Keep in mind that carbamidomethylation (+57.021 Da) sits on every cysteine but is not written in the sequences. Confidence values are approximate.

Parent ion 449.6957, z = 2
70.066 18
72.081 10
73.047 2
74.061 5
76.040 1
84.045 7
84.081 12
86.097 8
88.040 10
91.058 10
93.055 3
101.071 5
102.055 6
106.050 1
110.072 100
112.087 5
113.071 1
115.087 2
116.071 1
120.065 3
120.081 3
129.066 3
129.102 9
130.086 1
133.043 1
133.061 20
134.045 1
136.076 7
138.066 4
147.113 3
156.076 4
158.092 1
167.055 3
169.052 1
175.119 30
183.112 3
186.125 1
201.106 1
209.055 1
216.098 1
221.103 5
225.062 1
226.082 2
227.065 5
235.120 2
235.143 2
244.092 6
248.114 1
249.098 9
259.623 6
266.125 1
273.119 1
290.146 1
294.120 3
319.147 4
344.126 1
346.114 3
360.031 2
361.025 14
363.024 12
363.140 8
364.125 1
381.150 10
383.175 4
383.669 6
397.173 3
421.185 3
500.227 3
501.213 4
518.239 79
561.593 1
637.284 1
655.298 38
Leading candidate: DQHPMDR
Posterior probability: 98%
Mods: none
Share of listed intensity explained: 66%
Backbone bonds with an ion: 5 of 6
Observed mass: 897.377 Da
Residues whose order the peaks leave open: D1-Q2
Ions assigned:
mz,ion
70.066,immonium P
84.045,immonium Q-NH3
88.040,a1
101.071,immonium Q
110.072,immonium H
112.087,immonium R-NH3
158.092,y1-NH3
175.119,y1
216.098,a2
226.082,b2-H2O
227.065,b2-NH3
235.120,int HP
244.092,b2
259.623,y4++
266.125,int QH
273.119,y2-NH3
290.146,y2
319.147,y5-H2O++
344.126,int PMD
363.140,b3-H2O
364.125,b3-NH3
381.150,b3
383.175,y6-H2O++
383.669,y6-NH3++
421.185,y3
500.227,y4-H2O
501.213,y4-NH3
518.239,y4
637.284,y5-H2O
655.298,y5

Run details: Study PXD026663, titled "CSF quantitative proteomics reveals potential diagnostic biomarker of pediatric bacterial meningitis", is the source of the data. Derived from Homo sapiens. Sample details: material: cerebrospinal fluid. The protein sample was treated with trypsin for digestion. Instrument = Q Exactive. Peaks come from MaxQuant's processed lists, in which most multiply charged fragments are given as 1+.